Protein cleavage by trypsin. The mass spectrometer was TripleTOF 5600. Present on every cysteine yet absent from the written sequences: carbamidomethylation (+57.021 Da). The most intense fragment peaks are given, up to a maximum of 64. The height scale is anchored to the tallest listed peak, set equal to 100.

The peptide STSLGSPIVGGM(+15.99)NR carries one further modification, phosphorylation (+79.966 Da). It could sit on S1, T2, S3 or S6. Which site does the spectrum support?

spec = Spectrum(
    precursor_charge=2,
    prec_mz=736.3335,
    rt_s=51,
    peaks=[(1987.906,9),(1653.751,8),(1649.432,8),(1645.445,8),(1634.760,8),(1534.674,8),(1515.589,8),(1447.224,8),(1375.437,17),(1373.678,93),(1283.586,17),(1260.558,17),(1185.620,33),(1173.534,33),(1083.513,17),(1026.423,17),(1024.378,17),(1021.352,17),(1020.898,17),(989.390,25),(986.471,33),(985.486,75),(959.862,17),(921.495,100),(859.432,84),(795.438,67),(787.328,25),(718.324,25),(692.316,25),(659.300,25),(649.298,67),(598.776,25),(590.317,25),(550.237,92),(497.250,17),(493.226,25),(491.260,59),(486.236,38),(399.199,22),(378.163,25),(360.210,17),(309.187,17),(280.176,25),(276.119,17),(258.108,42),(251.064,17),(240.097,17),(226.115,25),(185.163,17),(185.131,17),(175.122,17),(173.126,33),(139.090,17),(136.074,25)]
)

The modification is assigned to S6: STSLGS(+79.97)PIVGGM(+15.99)NR. Placement on S6 fits b3 at 276.119 and y11(2+) at 598.776; placement on S3 does not. Putting the modification on S6 matches b3 at 276.119, y11(2+) at 598.776 and y12 at 1283.586; putting it on T2 does not. S6, not S1, is consistent with b3 at 276.119, y11(2+) at 598.776 and y12 at 1283.586.

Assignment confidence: 99%
Fragment assignments:
- 175.122: y1
- 258.108: b3-18
- 276.119: b3
- 493.226: y4
- 550.237: y5
- 598.776: y11(2+)
- 649.298: y6
- 859.432: y8
- 985.486: y10-98
- 1185.620: y12-98
- 1283.586: y12